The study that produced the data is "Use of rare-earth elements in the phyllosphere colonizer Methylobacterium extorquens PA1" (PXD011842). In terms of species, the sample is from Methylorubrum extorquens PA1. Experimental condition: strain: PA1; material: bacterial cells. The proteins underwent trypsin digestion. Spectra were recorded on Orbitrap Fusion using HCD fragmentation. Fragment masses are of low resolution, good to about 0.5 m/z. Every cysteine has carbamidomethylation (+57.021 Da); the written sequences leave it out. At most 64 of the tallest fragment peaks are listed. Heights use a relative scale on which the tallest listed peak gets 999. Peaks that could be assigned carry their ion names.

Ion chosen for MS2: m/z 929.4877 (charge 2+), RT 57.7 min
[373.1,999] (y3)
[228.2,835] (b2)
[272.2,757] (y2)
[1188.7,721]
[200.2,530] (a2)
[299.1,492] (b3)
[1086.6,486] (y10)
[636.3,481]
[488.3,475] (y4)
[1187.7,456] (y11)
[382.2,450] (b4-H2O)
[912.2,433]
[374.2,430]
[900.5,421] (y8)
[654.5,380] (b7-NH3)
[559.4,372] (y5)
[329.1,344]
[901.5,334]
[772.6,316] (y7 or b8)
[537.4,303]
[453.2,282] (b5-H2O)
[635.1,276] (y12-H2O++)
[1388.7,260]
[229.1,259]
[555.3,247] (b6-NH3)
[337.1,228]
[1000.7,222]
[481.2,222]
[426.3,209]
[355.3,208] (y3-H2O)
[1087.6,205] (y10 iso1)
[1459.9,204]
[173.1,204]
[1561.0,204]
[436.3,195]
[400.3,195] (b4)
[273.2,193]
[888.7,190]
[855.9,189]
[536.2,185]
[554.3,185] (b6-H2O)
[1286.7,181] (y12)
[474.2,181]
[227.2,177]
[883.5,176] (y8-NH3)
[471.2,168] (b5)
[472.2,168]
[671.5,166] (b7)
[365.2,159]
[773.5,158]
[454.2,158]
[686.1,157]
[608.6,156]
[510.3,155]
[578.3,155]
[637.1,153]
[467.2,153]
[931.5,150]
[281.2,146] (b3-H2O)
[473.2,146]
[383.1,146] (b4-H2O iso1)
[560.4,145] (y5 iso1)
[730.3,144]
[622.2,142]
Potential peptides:
- NLATATVTSVQNVAN[+0.9840]TPR (very strong, 98%)
Modified residues: deamidation on N15
Elemental formula: C77H132N24O29
Mass error: +0.9 ppm
Intensity explained: 53%
Bond coverage: 12 of 17